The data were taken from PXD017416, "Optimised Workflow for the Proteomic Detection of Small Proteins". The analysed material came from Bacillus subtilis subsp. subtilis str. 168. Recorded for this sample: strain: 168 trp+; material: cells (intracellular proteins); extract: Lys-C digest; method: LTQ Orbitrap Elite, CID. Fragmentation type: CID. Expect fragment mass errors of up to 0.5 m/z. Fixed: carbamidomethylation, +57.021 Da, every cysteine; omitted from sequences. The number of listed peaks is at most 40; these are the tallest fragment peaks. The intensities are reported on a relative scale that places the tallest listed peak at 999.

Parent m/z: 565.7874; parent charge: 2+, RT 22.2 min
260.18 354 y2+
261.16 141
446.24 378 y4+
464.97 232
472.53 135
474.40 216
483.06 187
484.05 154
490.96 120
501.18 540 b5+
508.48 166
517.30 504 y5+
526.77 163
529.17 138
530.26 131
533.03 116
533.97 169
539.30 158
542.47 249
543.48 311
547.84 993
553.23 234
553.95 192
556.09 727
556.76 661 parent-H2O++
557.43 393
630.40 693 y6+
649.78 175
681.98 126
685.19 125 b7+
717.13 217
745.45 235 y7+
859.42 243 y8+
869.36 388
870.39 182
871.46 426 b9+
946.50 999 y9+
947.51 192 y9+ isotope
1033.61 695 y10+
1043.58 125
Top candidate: PSSNDLAGEIK - 99%
Monoisotopic mass: 1129.5615 Da | Error: -1.1 ppm | Share of listed intensity explained: 48% | Bond coverage: 8 of 10 | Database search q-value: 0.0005 | Protein match: ESX secretion system protein YueB (yueB, O32101) | Taxon: Bacillus subtilis